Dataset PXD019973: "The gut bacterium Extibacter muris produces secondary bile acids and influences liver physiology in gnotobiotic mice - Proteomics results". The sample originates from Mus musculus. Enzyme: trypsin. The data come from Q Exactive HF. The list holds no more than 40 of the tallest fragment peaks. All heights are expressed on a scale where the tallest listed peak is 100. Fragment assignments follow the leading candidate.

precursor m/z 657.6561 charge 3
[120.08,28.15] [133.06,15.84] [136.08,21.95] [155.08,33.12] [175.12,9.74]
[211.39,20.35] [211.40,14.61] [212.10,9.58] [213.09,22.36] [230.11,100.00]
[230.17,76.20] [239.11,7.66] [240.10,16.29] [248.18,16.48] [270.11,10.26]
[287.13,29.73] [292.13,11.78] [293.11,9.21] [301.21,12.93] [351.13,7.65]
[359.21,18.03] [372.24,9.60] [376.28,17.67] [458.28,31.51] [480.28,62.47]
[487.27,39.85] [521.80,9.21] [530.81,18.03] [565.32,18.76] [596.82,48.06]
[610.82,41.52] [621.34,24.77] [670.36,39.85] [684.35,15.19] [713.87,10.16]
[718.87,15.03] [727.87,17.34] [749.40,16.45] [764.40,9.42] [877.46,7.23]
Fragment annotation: 133.06 [y1 +N], 230.11 [y2 +P], 287.13 [y3 +G], 301.21 [b1 +[TMT6plex]-A], 372.24 [b2 +A], 487.27 [b3 +D], 480.28 [b5(2+) +K[TMT6plex]D], 530.81 [b6(2+) +T], 610.82 [b7(2+) +C[Carbamidomethyl]], 684.35 [b8(2+) +F], 727.87 [b9(2+) +S], 212.10 [y2-H2O], 213.09 [y2-NH3], 270.11 [y3-NH3], 521.80 [b6-H2O(2+)], 718.87 [b9-H2O(2+)], 155.08 [GP internal], 120.08 [immonium F], 230.17 [intact tag]
Best match: [TMT6plex]-AADK[TMT6plex]DTC[Carbamidomethyl]FSTEGPN (99%)
Modifications: a TMT 6/10/11-plex tag on the N-terminus, a TMT 6/10/11-plex tag on K4 and carbamidomethylation on C7
Calculated mass: 1969.9457 Da
Share of listed intensity explained: 60%
Species: Mus musculus
Precursor neutral mass: 1969.946 Da
Peptide ends: one end was not made by the enzyme
Order not fixed by the main ion series: K4-D5, T10-E11